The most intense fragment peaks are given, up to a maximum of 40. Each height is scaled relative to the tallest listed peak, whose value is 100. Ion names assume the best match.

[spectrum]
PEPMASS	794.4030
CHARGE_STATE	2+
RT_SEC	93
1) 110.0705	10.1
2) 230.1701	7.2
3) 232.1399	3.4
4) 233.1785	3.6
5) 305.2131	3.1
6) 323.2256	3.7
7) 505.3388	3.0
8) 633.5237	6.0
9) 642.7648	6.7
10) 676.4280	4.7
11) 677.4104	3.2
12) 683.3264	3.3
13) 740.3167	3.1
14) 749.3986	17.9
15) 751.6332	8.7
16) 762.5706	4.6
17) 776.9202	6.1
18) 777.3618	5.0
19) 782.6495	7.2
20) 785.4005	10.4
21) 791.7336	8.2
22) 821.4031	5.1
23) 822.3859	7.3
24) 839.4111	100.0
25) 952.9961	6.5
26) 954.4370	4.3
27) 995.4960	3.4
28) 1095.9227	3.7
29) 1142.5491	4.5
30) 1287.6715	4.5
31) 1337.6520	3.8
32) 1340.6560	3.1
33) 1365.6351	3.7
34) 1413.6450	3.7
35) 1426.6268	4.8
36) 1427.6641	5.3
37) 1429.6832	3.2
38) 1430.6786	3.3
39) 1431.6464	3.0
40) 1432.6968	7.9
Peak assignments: {"839.4111": "y7", "954.4370": "y8", "505.3388": "b2", "749.3986": "b4", "821.4031": "y7-H2O", "822.3859": "y7-NH3", "785.4005": "prec-H2O(2+)", "110.0705": "imm. H", "305.2131": "whole tag"}
Leading candidate: [TMTpro]-SLEDPQTHSNR (prob. 45%)

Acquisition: In terms of species, the sample is from Homo sapiens. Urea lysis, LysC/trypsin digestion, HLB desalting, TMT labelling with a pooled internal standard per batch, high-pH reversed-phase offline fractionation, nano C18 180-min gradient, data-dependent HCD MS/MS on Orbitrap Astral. Conditions of this sample: run type: fraction series; material: spinal cord tissue; extract: high-pH reversed-phase peptide fraction; fraction: 43. The proteins had been digested by trypsin. Mass spectrometer: Orbitrap Astral. Fragmentation method: HCD.